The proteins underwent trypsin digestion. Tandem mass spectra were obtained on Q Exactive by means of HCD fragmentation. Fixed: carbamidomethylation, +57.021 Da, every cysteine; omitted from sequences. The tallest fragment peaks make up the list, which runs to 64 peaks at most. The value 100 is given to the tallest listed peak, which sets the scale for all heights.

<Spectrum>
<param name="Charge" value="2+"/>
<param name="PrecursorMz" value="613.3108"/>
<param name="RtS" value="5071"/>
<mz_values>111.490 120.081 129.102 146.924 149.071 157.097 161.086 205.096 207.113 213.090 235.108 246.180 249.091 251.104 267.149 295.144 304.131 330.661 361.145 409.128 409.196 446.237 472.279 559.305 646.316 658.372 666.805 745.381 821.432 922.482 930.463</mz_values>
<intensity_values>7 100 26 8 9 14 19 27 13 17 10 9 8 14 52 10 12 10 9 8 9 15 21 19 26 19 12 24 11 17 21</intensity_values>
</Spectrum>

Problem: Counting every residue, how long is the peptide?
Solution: Residues: 11.

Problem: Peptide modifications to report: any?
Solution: Yes. To report: oxidation on M3.

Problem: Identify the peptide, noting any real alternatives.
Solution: GVM[+15.9949]TYVSPEVK
Estimated confidence: 99%

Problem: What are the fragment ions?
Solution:
* 246.18 = y2 +VK
* 472.28 = y4 +PE
* 559.31 = y5 +S
* 658.37 = y6 +V
* 821.43 = y7 +Y
* 922.48 = y8 +T
* 157.10 = b2 +GV
* 304.13 = b3 +M[+15.9949]
* 129.10 = a2

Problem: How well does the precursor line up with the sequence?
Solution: Theoretical m/z = 613.3103, thus error = +0.8 ppm.